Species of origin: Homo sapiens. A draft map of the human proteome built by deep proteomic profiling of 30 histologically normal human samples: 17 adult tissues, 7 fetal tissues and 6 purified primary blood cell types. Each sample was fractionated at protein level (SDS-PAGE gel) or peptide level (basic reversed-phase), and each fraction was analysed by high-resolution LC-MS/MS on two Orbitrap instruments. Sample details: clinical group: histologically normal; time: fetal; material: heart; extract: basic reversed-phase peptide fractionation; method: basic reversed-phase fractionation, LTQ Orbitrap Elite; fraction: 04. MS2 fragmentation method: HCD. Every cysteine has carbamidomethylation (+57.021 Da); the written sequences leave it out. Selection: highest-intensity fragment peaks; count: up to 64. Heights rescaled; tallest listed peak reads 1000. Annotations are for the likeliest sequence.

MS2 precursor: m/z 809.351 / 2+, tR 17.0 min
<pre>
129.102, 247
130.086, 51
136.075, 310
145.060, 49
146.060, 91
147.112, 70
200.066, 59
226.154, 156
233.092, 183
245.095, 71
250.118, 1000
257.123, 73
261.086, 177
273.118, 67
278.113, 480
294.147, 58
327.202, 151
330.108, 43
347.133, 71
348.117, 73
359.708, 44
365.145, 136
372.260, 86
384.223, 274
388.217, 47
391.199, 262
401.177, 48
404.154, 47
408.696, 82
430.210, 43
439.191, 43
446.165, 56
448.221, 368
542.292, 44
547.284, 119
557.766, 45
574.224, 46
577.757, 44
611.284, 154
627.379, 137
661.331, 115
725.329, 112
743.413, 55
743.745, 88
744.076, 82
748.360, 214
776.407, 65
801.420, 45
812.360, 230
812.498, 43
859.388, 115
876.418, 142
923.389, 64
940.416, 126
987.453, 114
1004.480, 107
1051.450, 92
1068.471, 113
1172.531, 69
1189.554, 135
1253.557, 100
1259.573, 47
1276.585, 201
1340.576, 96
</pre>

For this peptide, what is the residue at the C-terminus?
Lysine, symbol K.

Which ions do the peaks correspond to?
147.112,y1+ +K
294.147,y2+ +M[Oxidation]
391.199,y3+ +P
448.221,y4+ +G
611.284,y5+ +Y
725.329,y6+ +N
812.360,y7+ +S
940.416,y8+ +Q
1068.471,y9+ +Q
1253.557,y11+ +GQ
1340.576,y12+ +S
278.113,b2+ +NY
365.145,b3+ +S
129.102,y1-H2O+
130.086,y1-NH3+
327.202,y3-CH4SO+
384.223,y4-CH4SO+
430.210,y4-H2O+
547.284,y5-CH4SO+
661.331,y6-CH4SO+
748.360,y7-CH4SO+
876.418,y8-CH4SO+
923.389,y8-NH3+
1004.480,y9-CH4SO+
1051.450,y9-NH3+
1189.554,y11-CH4SO+
1276.585,y12-CH4SO+
261.086,b2-NH3+
347.133,b3-H2O+
348.117,b3-NH3+
404.154,b4-H2O+
250.118,a2+
145.060,internal SG
245.095,internal PM[Oxidation]
257.123,internal QQ
273.118,internal SGQ
401.177,internal SGQQ
136.075,immonium Y

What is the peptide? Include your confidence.
NYSGQQQSNYGPM[Oxidation]K (99%)

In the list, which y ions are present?
y1, y2, y3, y4, y5, y6, y7, y8, y9, y11 and y12.

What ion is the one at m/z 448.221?
m/z 448.221 is assigned as y4+, that is, the last 4 residues (GPMK), charge 1+.

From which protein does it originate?
Heterogeneous nuclear ribonucleoprotein A3 (HNRNPA3, P51991), residues 334 to 347.